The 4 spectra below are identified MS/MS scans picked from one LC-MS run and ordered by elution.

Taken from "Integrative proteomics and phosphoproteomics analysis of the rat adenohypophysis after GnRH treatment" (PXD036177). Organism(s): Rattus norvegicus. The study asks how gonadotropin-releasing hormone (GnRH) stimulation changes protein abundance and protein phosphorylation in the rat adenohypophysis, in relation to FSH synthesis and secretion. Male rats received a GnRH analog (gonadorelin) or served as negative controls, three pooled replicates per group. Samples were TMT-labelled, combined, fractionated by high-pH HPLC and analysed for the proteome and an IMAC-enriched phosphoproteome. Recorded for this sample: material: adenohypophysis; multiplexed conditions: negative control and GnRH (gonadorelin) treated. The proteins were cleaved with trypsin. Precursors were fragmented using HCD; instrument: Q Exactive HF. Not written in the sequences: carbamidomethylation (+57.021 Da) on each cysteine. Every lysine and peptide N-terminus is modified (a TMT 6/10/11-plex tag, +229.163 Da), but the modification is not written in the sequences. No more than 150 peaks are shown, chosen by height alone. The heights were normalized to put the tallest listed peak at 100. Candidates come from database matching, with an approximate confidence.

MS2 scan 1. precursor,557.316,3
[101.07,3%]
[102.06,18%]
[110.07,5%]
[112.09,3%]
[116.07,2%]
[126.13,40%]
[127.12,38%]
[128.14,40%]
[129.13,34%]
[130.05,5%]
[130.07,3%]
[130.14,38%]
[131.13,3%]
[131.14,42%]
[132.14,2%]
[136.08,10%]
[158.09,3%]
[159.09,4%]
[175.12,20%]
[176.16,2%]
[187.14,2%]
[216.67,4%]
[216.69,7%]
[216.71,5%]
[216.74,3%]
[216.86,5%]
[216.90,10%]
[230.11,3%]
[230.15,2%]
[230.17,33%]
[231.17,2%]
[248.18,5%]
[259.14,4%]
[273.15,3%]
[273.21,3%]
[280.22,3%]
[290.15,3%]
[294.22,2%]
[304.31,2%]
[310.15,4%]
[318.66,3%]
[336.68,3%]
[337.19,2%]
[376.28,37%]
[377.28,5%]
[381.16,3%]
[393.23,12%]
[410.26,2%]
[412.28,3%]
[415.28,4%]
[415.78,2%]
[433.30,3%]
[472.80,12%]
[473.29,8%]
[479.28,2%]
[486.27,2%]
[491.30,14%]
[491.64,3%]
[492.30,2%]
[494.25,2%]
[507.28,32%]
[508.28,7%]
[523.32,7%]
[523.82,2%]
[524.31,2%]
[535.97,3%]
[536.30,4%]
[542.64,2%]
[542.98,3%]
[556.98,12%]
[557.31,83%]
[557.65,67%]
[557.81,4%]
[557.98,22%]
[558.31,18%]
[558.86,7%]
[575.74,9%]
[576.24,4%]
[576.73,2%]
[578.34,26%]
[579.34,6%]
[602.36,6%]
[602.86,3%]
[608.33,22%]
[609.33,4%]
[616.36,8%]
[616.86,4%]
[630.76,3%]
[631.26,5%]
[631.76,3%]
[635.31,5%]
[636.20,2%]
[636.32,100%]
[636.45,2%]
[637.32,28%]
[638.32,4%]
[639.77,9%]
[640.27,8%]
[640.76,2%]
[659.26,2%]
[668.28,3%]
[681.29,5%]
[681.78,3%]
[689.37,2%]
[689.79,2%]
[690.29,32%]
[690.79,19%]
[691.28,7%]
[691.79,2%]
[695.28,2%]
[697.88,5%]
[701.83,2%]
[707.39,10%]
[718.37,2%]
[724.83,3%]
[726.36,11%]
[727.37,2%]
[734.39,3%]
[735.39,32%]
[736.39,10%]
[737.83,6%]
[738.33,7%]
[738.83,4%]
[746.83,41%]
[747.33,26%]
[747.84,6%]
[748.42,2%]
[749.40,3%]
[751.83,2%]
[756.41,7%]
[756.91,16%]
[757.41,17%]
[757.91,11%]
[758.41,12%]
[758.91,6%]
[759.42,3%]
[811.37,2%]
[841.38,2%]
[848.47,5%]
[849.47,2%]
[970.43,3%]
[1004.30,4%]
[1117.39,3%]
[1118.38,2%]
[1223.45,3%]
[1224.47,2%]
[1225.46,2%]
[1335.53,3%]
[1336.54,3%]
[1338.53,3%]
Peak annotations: 175.12 y1 +R | 726.36 y5 | 841.38 y6 +D | 970.43 y7 +E | 294.22 b1(2+) +K | 415.28 b3(2+) +LE | 472.80 b4(2+) +D | 523.32 b5(2+) +T | 616.36 b6(2+) +W | 697.88 b7(2+) +Y | 748.42 b8(2+) +T | 158.09 y1-NH3 | 259.14 y2-NH3 | 689.37 b7-NH3(2+) | 557.31 precursor(3+) | 102.06 immonium E | 112.09 immonium R-NH3 | 136.08 immonium Y | 159.09 immonium W | 230.17 whole tag | 126.13 reporter | 127.12 reporter | 128.14 reporter | 129.13 reporter | 130.14 reporter | 131.14 reporter | 132.14 reporter isotope | 231.17 whole tag isotope | 415.78 b3(2+) isotope | 473.29 b4(2+) isotope | 523.82 b5(2+) isotope | 557.65 precursor(3+) isotope | 557.98 precursor(3+) 2nd isotope | 558.31 precursor(3+) 3rd isotope
Assignment: KLEDTWYTR, probability 90%
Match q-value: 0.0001
Taxon: Rattus norvegicus
Precursor neutral mass: 1668.926 Da
Order not shown by the fragments: none

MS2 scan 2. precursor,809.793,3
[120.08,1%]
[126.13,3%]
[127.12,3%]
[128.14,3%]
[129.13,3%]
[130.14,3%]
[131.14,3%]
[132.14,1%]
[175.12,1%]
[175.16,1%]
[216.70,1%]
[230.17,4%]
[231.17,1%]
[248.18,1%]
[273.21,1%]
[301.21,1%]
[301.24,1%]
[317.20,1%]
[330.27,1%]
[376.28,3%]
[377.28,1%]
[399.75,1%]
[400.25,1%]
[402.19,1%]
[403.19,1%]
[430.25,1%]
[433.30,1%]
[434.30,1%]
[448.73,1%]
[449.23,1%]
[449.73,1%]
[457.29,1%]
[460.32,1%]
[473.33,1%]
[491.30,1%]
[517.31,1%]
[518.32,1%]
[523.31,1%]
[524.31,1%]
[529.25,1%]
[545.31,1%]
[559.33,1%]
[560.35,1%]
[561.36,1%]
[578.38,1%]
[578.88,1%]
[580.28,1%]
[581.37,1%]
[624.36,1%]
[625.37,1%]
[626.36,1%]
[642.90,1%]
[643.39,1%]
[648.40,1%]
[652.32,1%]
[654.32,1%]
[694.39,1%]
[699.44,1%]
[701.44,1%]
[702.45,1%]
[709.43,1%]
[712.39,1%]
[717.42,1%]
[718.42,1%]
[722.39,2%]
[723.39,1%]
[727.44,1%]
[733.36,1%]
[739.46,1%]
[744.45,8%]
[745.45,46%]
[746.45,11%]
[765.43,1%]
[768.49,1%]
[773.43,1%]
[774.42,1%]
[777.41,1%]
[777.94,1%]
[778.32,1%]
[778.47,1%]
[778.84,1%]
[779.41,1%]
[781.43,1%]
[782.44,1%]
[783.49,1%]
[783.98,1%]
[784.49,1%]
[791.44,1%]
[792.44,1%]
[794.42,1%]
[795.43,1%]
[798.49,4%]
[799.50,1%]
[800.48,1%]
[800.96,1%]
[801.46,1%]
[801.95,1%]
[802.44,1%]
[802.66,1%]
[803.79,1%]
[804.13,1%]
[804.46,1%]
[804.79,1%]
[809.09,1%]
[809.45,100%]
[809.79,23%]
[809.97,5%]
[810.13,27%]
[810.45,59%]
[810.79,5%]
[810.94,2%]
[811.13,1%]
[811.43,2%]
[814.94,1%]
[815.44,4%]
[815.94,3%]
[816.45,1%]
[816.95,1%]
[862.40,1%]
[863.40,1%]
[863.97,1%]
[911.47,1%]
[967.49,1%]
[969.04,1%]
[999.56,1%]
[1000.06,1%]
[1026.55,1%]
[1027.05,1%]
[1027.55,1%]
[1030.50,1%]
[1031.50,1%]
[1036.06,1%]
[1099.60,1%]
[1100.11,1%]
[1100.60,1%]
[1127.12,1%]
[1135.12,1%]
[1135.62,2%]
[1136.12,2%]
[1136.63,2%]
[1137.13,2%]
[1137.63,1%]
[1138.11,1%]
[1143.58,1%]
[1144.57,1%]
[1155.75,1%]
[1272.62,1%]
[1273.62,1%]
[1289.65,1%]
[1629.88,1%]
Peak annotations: 376.28 y1 +K | 491.30 y2 +D | 701.44 y4 +PL | 798.49 y5 +P | 399.75 y5(2+) | 1155.75 y6 +K | 578.38 y6(2+) | 642.90 y7(2+) +E | 699.44 y8(2+) +L | 783.49 y10(2+) +PA | 999.56 y14(2+) | 301.21 b1 +A | 430.25 b2 +E | 733.36 b5 +SSE | 862.40 b6 +E | 1030.50 b8 +PA | 1143.58 b9 +L | 1272.62 b10 +E | 1629.88 b11 +K | 815.44 b11(2+) | 863.97 b12(2+) +P | 969.04 b14(2+) +PL | 1026.55 b15(2+) +D | 273.21 a1 | 803.79 precursor-H2O(3+) | 809.79 precursor(3+) | 230.17 whole tag | 126.13 reporter | 127.12 reporter | 128.14 reporter | 129.13 reporter | 130.14 reporter | 131.14 reporter | 132.14 reporter isotope | 231.17 whole tag isotope | 377.28 y1 isotope | 400.25 y5(2+) isotope | 578.88 y6(2+) isotope | 702.45 y4 isotope | 783.98 y10(2+) isotope | 784.49 y10(2+) 2nd isotope | 799.50 y5 isotope | 810.13 precursor(3+) isotope | 815.94 b11(2+) isotope | 816.45 b11(2+) 2nd isotope | 816.95 b11(2+) 3rd isotope | 863.40 b6 isotope | 1000.06 y14(2+) isotope | 1027.05 b15(2+) isotope | 1027.55 b15(2+) 2nd isotope | 1031.50 b8 isotope | 1144.57 b9 isotope | 1273.62 b10 isotope
Assignment: AESSEEPALEKPPLDK, probability 90%
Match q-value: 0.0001
Taxon: Rattus norvegicus
Precursor neutral mass: 2426.357 Da
Order not shown by the fragments: S3-E5, P7-A8, P13-L14

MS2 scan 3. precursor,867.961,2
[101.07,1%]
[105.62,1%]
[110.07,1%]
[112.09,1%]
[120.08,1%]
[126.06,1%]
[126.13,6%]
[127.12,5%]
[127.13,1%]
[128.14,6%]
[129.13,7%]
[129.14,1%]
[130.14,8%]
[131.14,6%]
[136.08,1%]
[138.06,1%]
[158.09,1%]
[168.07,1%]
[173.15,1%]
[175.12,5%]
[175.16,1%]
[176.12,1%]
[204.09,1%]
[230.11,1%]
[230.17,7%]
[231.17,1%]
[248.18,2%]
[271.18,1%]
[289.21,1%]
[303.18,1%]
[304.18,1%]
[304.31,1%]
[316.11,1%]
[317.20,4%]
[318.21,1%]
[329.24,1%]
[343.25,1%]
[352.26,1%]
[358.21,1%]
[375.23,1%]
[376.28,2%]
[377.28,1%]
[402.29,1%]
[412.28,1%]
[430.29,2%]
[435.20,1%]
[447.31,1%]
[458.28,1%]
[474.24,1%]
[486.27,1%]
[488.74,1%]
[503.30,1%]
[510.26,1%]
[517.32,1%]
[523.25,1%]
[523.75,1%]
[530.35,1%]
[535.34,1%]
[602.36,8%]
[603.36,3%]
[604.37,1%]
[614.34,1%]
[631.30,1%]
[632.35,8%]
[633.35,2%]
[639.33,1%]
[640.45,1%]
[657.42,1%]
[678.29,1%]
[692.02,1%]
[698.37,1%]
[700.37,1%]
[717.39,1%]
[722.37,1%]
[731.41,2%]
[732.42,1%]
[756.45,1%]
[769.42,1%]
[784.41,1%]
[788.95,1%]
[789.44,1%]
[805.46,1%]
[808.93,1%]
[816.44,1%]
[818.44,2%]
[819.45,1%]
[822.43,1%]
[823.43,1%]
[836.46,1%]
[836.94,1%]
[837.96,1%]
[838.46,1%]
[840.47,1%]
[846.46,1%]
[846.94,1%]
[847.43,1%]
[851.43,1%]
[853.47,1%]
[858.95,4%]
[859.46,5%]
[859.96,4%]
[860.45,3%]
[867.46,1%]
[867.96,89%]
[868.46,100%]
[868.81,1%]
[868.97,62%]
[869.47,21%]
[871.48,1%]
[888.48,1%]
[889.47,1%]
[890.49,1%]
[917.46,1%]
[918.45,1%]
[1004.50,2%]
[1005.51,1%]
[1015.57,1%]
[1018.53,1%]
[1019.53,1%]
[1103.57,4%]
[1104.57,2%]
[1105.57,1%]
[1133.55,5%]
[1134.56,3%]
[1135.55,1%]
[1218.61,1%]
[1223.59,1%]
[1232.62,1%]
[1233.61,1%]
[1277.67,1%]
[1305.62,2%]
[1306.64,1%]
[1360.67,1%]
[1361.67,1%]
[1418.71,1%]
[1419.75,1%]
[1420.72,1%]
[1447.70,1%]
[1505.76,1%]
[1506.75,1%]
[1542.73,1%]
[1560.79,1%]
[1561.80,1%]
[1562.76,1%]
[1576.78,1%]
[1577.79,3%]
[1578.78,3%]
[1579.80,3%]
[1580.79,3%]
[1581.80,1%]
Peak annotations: 175.12 y1 +R | 375.23 y3 +SL | 503.30 y4 +Q | 602.36 y5 +V | 717.39 y6 +D | 917.46 y8 +AE | 1004.50 y9 +S | 1103.57 y10 +V | 1218.61 y11 +D | 1305.62 y12 +S | 1418.71 y13 +L | 317.20 b1 +S | 430.29 b2 +L | 517.32 b3 +S | 632.35 b4 +D | 731.41 b5 +V | 818.44 b6 +S | 889.47 b7 +A | 1018.53 b8 +E | 1133.55 b9 +D | 1232.62 b10 +V | 1360.67 b11 +Q | 1447.70 b12 +S | 1560.79 b13 +L | 158.09 y1-NH3 | 271.18 y2-NH3 | 358.21 y3-NH3 | 486.27 y4-NH3 | 700.37 y6-NH3 | 412.28 b2-H2O | 614.34 b4-H2O | 871.48 b7-H2O | 289.21 a1 | 402.29 a2 | 858.95 precursor-H2O(2+) | 859.46 precursor-NH3(2+) | 867.96 precursor(2+) | 316.11 internal AED | 101.07 immonium Q | 112.09 immonium R-NH3 | 230.17 whole tag | 126.13 reporter | 127.12 reporter | 127.13 reporter | 128.14 reporter | 129.13 reporter | 129.14 reporter | 130.14 reporter | 131.14 reporter | 176.12 y1 isotope | 231.17 whole tag isotope | 318.21 b1 isotope | 603.36 y5 isotope | 604.37 y5 2nd isotope | 633.35 b4 isotope | 732.42 b5 isotope | 819.45 b6 isotope | 859.96 precursor-NH3(2+) isotope | 860.45 precursor-NH3(2+) 2nd isotope | 868.46 precursor(2+) isotope | 868.97 precursor(2+) 2nd isotope | 869.47 precursor(2+) 3rd isotope | 1005.51 y9 isotope | 1019.53 b8 isotope | 1104.57 y10 isotope | 1105.57 y10 2nd isotope | 1134.56 b9 isotope | 1135.55 b9 2nd isotope | 1361.67 b11 isotope | 1561.80 b13 isotope
Assignment: SLSDVSAEDVQSLR, probability 99%
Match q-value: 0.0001
Precursor neutral mass: 1733.907 Da
Order not shown by the fragments: none

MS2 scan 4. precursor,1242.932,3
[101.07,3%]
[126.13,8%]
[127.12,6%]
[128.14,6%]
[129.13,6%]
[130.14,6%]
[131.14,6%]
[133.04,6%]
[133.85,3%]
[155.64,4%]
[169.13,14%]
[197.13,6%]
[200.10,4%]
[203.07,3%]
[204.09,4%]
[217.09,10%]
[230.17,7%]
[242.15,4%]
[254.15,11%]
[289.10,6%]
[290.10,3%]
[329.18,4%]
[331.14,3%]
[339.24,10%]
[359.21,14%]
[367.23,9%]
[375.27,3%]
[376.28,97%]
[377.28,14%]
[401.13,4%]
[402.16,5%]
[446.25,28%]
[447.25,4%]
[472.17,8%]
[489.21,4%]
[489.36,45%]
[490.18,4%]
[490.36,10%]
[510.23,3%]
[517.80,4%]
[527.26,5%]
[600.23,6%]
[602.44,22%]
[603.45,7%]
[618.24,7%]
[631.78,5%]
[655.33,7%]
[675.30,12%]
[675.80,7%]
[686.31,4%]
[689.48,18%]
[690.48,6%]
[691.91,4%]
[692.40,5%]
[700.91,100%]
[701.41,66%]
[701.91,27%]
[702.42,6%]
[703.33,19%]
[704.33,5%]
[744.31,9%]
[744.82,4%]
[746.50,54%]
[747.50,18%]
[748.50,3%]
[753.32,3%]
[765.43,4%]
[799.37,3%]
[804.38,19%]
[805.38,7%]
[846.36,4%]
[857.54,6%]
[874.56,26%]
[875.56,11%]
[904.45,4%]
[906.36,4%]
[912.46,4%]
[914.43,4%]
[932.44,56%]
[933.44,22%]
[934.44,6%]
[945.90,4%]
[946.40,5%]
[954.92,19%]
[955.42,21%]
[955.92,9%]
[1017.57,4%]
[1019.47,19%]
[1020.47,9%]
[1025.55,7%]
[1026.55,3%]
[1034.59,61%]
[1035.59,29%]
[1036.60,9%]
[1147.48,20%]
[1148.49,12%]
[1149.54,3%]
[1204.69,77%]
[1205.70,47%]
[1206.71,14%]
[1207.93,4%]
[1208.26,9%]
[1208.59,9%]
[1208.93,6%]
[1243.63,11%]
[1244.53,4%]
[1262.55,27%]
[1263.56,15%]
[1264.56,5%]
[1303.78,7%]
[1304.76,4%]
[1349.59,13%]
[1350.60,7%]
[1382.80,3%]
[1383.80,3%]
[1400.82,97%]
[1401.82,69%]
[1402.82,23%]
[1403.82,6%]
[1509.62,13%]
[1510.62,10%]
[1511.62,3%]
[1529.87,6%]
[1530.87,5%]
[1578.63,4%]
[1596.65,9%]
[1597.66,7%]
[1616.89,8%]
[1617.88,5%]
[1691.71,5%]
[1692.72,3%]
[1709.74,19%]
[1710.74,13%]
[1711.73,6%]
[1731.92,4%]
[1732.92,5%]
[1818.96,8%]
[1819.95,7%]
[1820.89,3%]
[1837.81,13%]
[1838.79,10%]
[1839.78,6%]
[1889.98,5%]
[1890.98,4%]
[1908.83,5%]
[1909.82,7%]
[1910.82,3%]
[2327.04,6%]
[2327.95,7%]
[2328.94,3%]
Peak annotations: 376.28 y1 +K | 489.36 y2 +I | 602.44 y3 +L | 689.48 y4 +S | 746.50 y5 +G | 874.56 y6 +Q | 1034.59 y7 +C | 517.80 y7(2+) | 1204.69 y9 +GL | 1400.82 y11 +PV | 700.91 y11(2+) | 765.43 y12(2+) +E | 1616.89 y13 +S | 1731.92 y14 +D | 1818.96 y15 +S | 1889.98 y16 +A | 359.21 b1 +E | 446.25 b2 +S | 703.33 b4 +PC | 804.38 b5 +T | 932.44 b6 +Q | 1019.47 b7 +S | 1262.55 b9 +QD | 1349.59 b10 +S | 1509.62 b11 +C | 1596.65 b12 +S | 1709.74 b13 +L | 1837.81 b14 +Q | 1908.83 b15 +A | 857.54 y6-NH3 | 1382.80 y11-H2O | 691.91 y11-H2O(2+) | 692.40 y11-NH3(2+) | 914.43 b6-H2O | 1578.63 b12-H2O | 1691.71 b13-H2O | 169.13 internal PV-CO | 197.13 internal PV | 200.10 internal QA | 203.07 internal DS | 242.15 internal LQ | 254.15 internal PVG | 289.10 internal CQ | 290.10 internal SDS | 329.18 internal SLQ | 367.23 internal PVGL | 402.16 internal QASD | 489.21 internal CSLQ | 527.26 internal PVGLC | 655.33 internal PVGLCQ | 101.07 immonium Q | 133.04 immonium C(cam) | 230.17 whole tag | 126.13 reporter | 127.12 reporter | 128.14 reporter | 129.13 reporter | 130.14 reporter | 131.14 reporter | 377.28 y1 isotope | 447.25 b2 isotope | 490.36 y2 isotope | 603.45 y3 isotope | 690.48 y4 isotope | 701.41 y11(2+) isotope | 701.91 y11(2+) 2nd isotope | 702.42 y11(2+) 3rd isotope | 704.33 b4 isotope | 747.50 y5 isotope | 748.50 y5 2nd isotope | 805.38 b5 isotope | 875.56 y6 isotope | 933.44 b6 isotope | 934.44 b6 2nd isotope | 1020.47 b7 isotope | 1035.59 y7 isotope | 1036.60 y7 2nd isotope | 1205.70 y9 isotope | 1206.71 y9 2nd isotope | 1263.56 b9 isotope | 1264.56 b9 2nd isotope | 1350.60 b10 isotope | 1383.80 y11-H2O isotope | 1401.82 y11 isotope | 1402.82 y11 2nd isotope | 1403.82 y11 3rd isotope | 1510.62 b11 isotope | 1511.62 b11 2nd isotope | 1692.72 b13-H2O isotope | 1710.74 b13 isotope | 1711.73 b13 2nd isotope | 1732.92 y14 isotope | 1819.95 y15 isotope | 1890.98 y16 isotope | 1909.82 b15 isotope | 1910.82 b15 2nd isotope
Assignment: ESPCTQSQDSCSLQASDSEPVGLCQGSLIK, probability 99%
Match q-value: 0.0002
Taxon: Rattus norvegicus
Precursor neutral mass: 3725.774 Da
Order not shown by the fragments: P3-C4, Q8-D9, P20-V21, G22-L23